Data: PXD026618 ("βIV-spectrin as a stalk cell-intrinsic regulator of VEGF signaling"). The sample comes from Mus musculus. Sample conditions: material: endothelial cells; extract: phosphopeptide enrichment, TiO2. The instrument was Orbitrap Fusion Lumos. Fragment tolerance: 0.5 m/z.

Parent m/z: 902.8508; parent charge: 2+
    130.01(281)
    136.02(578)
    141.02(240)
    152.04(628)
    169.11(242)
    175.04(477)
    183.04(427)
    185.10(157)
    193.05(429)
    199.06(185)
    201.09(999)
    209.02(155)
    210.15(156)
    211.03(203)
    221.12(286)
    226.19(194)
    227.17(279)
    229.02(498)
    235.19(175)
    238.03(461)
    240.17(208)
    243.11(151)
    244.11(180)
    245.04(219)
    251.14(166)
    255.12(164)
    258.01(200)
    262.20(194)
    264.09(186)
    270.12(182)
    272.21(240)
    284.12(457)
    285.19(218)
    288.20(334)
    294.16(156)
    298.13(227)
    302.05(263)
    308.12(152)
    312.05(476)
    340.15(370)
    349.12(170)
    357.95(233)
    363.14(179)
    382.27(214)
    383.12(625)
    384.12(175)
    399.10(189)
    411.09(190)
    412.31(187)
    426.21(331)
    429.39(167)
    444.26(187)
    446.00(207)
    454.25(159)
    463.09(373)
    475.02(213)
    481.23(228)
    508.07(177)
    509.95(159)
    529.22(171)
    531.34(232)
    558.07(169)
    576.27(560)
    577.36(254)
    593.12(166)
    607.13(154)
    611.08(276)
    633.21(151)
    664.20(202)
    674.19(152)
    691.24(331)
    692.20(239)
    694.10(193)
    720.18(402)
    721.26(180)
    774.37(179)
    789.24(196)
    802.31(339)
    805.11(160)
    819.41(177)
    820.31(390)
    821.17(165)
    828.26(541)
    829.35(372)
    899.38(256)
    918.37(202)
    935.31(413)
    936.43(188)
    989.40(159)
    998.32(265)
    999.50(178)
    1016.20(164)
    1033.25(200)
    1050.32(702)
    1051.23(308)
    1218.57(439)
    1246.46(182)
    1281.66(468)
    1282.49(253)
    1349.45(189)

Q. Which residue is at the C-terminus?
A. R, that is, arginine.

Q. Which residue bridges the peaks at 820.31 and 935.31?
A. Between the peaks lies a gap of 115.00, matching aspartate (D), for which the residue mass is 115.03.

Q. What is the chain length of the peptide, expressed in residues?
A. Length: 15 residues.

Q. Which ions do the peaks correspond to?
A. 175.04: y1, 262.20: y2, 349.12: y3, 463.09: y4, 576.27: y5, 691.24: y6, 820.31: y7, 935.31: y8, 1050.32: y9, 229.02: b2, 357.95: b3, 244.11: y2-H2O, 245.04: y2-NH3, 674.19: y6-NH3, 1218.57: y11-H3PO4, 1349.45: y12-H3PO4, 211.03: b2-H2O, 340.15: b3-H2O, 558.07: b5-H3PO4, 201.09: a2, 789.24: y14-H3PO4²⁺ or y13²⁺, 577.36: y5+i, 821.17: y7+i, 936.43: y8+i, 1051.23: y9+i

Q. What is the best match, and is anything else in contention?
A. {"EVEMS[Phospho]VDDEDINSSR": "confident"}

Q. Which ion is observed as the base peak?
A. That peak, m/z 201.09, is a2: the first 2 residues (EV), charge 1+, minus CO.